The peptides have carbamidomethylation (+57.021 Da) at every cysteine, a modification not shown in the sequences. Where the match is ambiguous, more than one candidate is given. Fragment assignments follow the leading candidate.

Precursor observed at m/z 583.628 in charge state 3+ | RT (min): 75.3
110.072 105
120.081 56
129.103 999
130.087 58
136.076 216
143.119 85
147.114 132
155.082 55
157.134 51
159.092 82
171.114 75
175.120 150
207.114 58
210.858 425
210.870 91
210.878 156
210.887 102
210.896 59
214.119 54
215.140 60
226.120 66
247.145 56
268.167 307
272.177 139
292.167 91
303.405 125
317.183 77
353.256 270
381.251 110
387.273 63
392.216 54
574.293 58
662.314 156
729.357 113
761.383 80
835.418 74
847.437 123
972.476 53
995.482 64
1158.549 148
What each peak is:
m/z 110.072: Imm-H
m/z 129.103: y1-H2O
m/z 130.087: y1-NH3
m/z 136.076: Imm-Y
m/z 147.114: y1
m/z 159.092: Imm-W
m/z 292.167: b2
m/z 392.216: y4
m/z 729.357: y13^2
m/z 835.418: y8
m/z 972.476: y9
m/z 1158.549: y11
Sequence: YKWIADHSENLSGTK [fairly confident, 90%]
Mods: none
Elemental formula: C78H117N21O25
Explained intensity: 40%
Bonds covered: 6 of 14
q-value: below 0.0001
Organism: Drosophila melanogaster
Order not shown by the fragments: Y1-K2, W3-I4, A5-D6, S8-L11, S12-T14

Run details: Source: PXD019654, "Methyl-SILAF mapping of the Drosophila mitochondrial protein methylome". The origin of the sample is Drosophila melanogaster. Protease used: trypsin. Fragmentation technique: HCD.